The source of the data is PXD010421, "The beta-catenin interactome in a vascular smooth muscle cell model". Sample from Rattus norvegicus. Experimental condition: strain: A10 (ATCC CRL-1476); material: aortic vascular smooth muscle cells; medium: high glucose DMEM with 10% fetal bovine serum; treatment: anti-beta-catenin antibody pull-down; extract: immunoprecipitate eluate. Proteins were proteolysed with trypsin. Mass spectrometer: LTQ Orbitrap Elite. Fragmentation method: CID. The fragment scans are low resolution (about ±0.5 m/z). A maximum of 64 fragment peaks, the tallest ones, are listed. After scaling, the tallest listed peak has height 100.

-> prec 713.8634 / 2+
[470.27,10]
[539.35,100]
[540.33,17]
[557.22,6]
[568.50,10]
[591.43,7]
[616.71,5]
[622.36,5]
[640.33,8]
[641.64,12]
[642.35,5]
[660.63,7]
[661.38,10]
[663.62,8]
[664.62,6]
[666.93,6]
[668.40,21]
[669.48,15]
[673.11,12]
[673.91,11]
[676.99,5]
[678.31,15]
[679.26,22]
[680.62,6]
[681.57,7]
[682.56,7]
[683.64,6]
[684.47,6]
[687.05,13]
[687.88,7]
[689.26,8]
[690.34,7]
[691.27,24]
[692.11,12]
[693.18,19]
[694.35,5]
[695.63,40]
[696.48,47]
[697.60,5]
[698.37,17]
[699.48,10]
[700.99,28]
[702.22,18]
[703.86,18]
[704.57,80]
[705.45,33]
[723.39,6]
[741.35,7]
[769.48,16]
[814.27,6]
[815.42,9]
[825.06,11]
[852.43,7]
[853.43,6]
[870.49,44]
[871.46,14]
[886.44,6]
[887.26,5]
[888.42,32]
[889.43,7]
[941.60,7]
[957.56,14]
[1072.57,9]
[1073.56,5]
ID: (+57.02)-SPLDSTTEPPAVR, 80%
Fragment assignments:
539.35,y5
668.40,y6
769.48,y7
870.49,y8
957.56,y9
1072.57,y10
470.27,b4
557.22,b5
888.42,b8
852.43,y8-H2O
640.33,b6-H2O
741.35,b7-H2O
704.57,precursor-H2O++
540.33,y5 isotope
871.46,y8 isotope
889.43,b8 isotope
1073.56,y10 isotope